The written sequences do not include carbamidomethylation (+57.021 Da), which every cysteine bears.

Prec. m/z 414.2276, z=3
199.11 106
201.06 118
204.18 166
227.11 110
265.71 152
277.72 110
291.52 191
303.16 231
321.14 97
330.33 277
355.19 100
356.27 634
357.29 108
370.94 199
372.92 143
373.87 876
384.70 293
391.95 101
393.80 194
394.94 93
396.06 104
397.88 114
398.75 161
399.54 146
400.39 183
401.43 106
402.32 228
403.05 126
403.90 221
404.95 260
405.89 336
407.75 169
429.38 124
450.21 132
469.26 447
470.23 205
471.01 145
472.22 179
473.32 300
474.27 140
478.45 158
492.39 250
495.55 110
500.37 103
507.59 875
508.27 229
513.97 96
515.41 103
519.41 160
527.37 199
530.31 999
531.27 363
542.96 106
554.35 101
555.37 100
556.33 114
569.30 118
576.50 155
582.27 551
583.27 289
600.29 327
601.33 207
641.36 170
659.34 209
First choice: AWGPGLEGGIVGK - confident, 99%
Modifications: none | Monoisotopic mass: 1239.6612 Da | Bonds covered: 7 of 12 | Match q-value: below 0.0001 | Protein match: Filamin-A (Flna, Q8BTM8) | Residues: 581-593 | Neutral mass: 1239.661 Da | Order taken from the database: A1-W2, G3-G5, G9-I10, G12-K13
Assigned peaks: y6 at 530.31, b7^2+ at 356.27, b6 at 582.27, b5 at 469.26, y6 isotope at 531.27, y5 at 473.32, b8^2+ at 384.70, y7^2+ at 330.33, y11^2+ at 492.39, y3 at 303.16, y7 at 659.34, y2 at 204.18, b11^2+ at 519.41, y6^2+ at 265.71

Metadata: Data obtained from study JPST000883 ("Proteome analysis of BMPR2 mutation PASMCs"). The sample comes from Mus musculus. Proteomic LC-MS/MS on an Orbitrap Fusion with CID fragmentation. The sample: material: pulmonary artery smooth muscle cells; treatment: hypoxia. The proteins underwent trypsin digestion. The instrument in this experiment was Orbitrap Fusion ETD. Fragment tolerance: 0.5 m/z.